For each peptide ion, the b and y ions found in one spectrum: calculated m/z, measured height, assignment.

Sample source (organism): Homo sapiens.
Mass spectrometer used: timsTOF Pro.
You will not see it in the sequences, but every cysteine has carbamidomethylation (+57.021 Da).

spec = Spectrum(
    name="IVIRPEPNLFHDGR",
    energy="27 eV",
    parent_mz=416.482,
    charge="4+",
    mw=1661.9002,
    Mz=[232.140,242.617,347.167,460.272,484.226,631.295,669.339,708.440,725.881,744.379,858.422,919.536,955.474],
    i=[195,434,166,306,999,443,198,134,280,355,215,143,137],
    annotation=["y2+","y4++","y3+","b8++","y4+","y5+","y11++","b6+","y12++","y6+","y7+","b8+","y8+"]
)

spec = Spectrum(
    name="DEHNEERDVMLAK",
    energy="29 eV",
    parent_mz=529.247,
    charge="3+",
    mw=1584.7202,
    Mz=[382.136,416.739,455.686,462.274,481.260,496.179,513.200,561.343,562.734,602.803,625.221,628.254,671.333,676.370,684.796,754.264,910.365,961.514,1025.392,1090.556,1124.460,1255.501],
    i=[305,321,631,245,532,230,269,125,999,295,196,391,235,104,209,235,224,60,81,277,193,151],
    annotation=["b3+","y7++","b7++","y4+","y8++","b4+","b8++","y5+","b9++","y10++","b5+","b10++","y11++","y6+","b11++","b6+","b7+","y8+","b8+","y9+","b9+","b10+"]
)

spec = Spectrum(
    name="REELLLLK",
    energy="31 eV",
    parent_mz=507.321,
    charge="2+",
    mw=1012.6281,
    Mz=[260.197,373.281,415.194,528.278,641.362,754.446,867.530],
    i=[300,511,538,103,999,981,466],
    annotation=["y2+","y3+","b3+","b4+","b5+","b6+","b7+"]
)

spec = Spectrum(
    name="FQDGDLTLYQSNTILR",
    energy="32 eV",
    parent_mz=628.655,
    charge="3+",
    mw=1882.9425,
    Mz=[288.203,391.161,401.287,416.238,497.769,616.378,703.410,777.341,831.468,890.425,994.532,1208.663],
    i=[778,168,442,762,892,999,976,534,724,709,854,534],
    annotation=["y2+","b3+","y3+","y7++","y8++","y5+","y6+","b7+","y7+","b8+","y8+","y10+"]
)

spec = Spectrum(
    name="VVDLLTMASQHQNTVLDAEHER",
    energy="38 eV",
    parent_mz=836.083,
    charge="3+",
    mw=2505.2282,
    Mz=[314.171,427.255,441.220,540.339,570.263,641.300,641.387,719.361,724.847,756.327,788.877,832.393,867.911,869.411,933.432,968.480,983.955,1040.497,1097.039,1154.553,1166.566,1183.570,1204.087,1538.763],
    i=[666,892,842,622,559,748,515,716,722,402,968,214,157,327,471,478,999,465,622,817,132,276,440,201],
    annotation=["b3+","b4+","y3+","b5+","y4+","y5+","b6+","b13++","y12++","y6+","y13++","y14++","y15++","y7+","y16++","y8+","y17++","y18++","y19++","y20++","b21++","y10+","y21++","b14+"]
)

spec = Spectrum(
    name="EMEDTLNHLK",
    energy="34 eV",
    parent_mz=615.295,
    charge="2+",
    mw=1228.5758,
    Mz=[397.256,511.299,624.383,719.292,725.430,833.335,840.457,969.500],
    i=[999,171,745,349,355,597,296,508],
    annotation=["y3+","y4+","y5+","b6+","y6+","b7+","y7+","y8+"]
)

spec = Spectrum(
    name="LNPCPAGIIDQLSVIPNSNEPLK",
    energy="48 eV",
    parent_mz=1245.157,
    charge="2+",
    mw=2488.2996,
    Mz=[653.308,823.413,898.463,1011.547,1051.524,1478.767],
    i=[977,909,864,741,999,685],
    annotation=["b6+","b8+","y8+","y9+","b10+","b14+"]
)

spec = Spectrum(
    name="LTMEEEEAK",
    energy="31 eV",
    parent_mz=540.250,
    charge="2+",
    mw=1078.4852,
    Mz=[215.139,604.265,734.320,862.350,865.361,966.408],
    i=[733,185,910,999,951,524],
    annotation=["b2+","b5+","y6+","b7+","y7+","y8+"]
)

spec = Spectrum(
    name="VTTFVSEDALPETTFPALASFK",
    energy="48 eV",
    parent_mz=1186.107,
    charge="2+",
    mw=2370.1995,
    Mz=[381.213,449.239,452.250,548.308,565.334,733.424,879.409,880.493,950.447,981.540,1063.531,1082.588,1289.626,1308.683,1607.832],
    i=[680,999,680,396,827,706,655,999,568,810,577,215,560,551,491],
    annotation=["y3+","b4+","y4+","b5+","y5+","y7+","b8+","y8+","b9+","y9+","b10+","y10+","b12+","y12+","y15+"]
)

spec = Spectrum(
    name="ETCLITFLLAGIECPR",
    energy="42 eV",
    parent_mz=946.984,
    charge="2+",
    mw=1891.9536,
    Mz=[272.172,391.128,432.202,504.212,561.245,617.296,674.329,718.344,731.350,802.388,865.412,915.472,978.496,1028.556,1091.581,1175.624,1276.672,1389.756,1502.840],
    i=[648,312,560,526,224,380,258,419,999,419,473,478,453,414,171,195,249,190,429],
    annotation=["y2+","b3+","y3+","b4+","y4+","b5+","y5+","b6+","y6+","y7+","b7+","y8+","b8+","y9+","b9+","y10+","y11+","y12+","y13+"]
)

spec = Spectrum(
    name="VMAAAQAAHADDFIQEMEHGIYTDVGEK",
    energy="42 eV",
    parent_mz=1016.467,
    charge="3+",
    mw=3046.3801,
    Mz=[333.177,432.245,444.228,572.286,643.323,648.320,714.360,754.340,811.383,818.370,835.386,851.419,924.467,1098.991,1119.009,1203.039,1238.558,1251.065,1302.587],
    i=[651,674,762,385,725,999,562,925,540,644,303,422,637,392,377,562,503,555,215],
    annotation=["y3+","y4+","b5+","b6+","b7+","y6+","b8+","y13++","y7+","y14++","b16++","b9+","y8+","y19++","b21++","y21++","y22++","b23++","y23++"]
)

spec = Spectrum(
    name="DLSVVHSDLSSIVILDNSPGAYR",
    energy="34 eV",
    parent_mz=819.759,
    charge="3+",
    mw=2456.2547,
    Mz=[563.294,676.856,789.940,879.396,966.489,992.480],
    i=[999,896,947,515,103,669],
    annotation=["y5+","b13++","b15++","y8+","b9+","y9+"]
)

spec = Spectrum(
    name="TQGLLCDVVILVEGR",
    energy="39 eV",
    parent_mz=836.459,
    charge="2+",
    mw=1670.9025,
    Mz=[230.114,287.135,361.183,400.219,460.251,513.303,573.336,673.334,686.420,785.488,788.361,884.556,986.498,999.583,1099.582,1159.614,1212.666,1272.698,1311.734,1385.782,1442.804],
    i=[999,547,461,437,504,812,380,279,773,547,312,230,312,514,408,471,476,442,43,197,322],
    annotation=["b2+","b3+","y3+","b4+","y4+","b5+","y5+","b6+","y6+","y7+","b7+","y8+","b9+","y9+","b10+","y10+","b11+","y11+","b12+","y12+","y13+"]
)